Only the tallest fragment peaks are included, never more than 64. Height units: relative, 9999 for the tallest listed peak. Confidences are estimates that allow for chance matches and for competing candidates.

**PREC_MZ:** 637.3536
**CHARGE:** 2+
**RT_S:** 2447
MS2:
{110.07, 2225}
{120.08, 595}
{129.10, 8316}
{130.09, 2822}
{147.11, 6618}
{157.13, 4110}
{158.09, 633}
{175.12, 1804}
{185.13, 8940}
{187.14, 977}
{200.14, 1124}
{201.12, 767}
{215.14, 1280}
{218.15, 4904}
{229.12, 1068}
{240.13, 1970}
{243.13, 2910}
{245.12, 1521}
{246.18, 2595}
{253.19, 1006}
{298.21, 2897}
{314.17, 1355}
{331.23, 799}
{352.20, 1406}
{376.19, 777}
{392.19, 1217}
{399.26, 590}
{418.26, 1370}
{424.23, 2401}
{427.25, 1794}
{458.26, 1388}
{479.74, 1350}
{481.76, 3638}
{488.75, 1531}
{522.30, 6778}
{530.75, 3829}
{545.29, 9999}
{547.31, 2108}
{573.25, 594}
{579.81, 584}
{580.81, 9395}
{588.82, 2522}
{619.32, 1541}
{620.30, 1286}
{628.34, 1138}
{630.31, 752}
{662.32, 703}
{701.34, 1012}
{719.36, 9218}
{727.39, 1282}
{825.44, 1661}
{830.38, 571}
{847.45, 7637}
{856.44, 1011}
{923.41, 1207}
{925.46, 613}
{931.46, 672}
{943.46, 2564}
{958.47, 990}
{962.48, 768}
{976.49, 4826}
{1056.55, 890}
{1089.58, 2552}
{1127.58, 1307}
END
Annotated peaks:
147.11 y1
218.15 y2
331.23 y3
418.26 y4
547.31 y5
719.36 y7
847.45 y8
424.23 y8(2+)
976.49 y9
488.75 y9(2+)
1089.58 y10
545.29 y10(2+)
580.81 y11(2+)
185.13 b2
298.21 b3
427.25 b4
727.39 b7
856.44 b8
943.46 b9
1056.55 b10
1127.58 b11
129.10 y1-H2O
130.09 y1-NH3
200.14 y2-H2O
201.12 y2-NH3
701.34 y7-H2O
958.47 y9-H2O
479.74 y9-H2O(2+)
925.46 b9-H2O
157.13 a2
399.26 a4
628.34 parent-H2O(2+)
215.14 LE-CO internal
243.13 LE internal
314.17 ALE internal
Top hit: LALEKGDESLAK
Confidence: 99%
PTMs: none
Theoretical neutral mass: 1272.6925 Da
Precursor mass error: +0.1 ppm
Explained intensity: 71%
Observed mass: 1272.693 Da

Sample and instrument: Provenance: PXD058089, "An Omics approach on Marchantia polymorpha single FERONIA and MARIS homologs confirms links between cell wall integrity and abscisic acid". Biological source: Marchantia polymorpha. Sample details: run type: fraction series; material: thallus with rhizoids; pooled conditions: Tak-1, Tak-2, Mpfer-1, Mpmri-1; extract: strong cation exchange fractionation; fraction: SCX fraction 7. The proteins underwent trypsin digestion. Instrument: Q Exactive Plus, HCD.